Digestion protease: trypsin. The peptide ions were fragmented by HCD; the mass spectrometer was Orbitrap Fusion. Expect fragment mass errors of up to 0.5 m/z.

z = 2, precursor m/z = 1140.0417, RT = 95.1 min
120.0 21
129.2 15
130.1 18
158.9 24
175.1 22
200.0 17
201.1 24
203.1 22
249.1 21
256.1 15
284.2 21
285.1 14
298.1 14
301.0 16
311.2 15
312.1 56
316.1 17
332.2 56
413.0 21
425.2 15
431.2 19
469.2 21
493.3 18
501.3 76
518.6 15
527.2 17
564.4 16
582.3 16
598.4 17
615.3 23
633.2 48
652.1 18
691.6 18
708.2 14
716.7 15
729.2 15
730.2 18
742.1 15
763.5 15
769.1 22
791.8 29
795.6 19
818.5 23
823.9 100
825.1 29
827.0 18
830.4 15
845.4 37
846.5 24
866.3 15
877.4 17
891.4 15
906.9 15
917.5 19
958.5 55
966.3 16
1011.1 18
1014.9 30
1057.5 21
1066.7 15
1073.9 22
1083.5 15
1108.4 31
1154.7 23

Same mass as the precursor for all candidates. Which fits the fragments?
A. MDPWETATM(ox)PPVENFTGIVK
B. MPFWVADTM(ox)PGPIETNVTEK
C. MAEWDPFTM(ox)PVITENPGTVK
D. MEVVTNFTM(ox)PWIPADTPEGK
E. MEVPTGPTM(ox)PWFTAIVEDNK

Chosen: C (MAEWDPFTM(ox)PVITENPGTVK).

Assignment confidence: 0.99
Matched peaks:
501.3 → y5
615.3 → y6
845.4 → y8
958.5 → y9
1057.5 → y10
1154.7 → y11
823.9 → y15++
203.1 → b2
332.2 → b3
633.2 → b5
730.2 → b6
877.4 → b7
129.2 → y1-H2O
130.1 → y1-NH3
175.1 → a2
120.0 → immonium F
846.5 → y8 isotope